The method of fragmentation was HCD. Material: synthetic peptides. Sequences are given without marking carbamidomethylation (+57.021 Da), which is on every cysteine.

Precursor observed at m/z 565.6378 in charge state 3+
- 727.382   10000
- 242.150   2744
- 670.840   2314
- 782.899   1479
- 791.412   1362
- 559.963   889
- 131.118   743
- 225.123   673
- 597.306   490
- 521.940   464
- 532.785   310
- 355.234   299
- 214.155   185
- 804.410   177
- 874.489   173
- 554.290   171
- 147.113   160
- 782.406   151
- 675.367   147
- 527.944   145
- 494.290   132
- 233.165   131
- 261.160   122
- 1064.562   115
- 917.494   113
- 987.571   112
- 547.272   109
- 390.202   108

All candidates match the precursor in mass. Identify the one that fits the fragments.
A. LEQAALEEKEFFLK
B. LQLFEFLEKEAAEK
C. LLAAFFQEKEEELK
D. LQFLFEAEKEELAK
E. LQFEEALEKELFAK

B - LQLFEFLEKEAAEK.

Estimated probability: 99%
Marked peaks: 147.11 [y1]; 214.16 [a2]; 225.12 [b2-NH3]; 233.17 [int LF-CO]; 242.15 [b2]; 261.16 [int LF]; 355.23 [b3]; 390.20 [int LFE]; 527.94 [y13³⁺]; 532.79 [y9²⁺]; 547.27 [y5]; 559.96 [precursor-NH3³⁺]; 597.31 [y10²⁺]; 670.84 [y11²⁺]; 675.37 [y6]; 727.38 [y12²⁺]; 782.41 [y13-H2O²⁺]; 782.90 [y13-NH3²⁺]; 791.41 [y13²⁺]; 804.41 [y7]; 917.49 [y8]; 1064.56 [y9]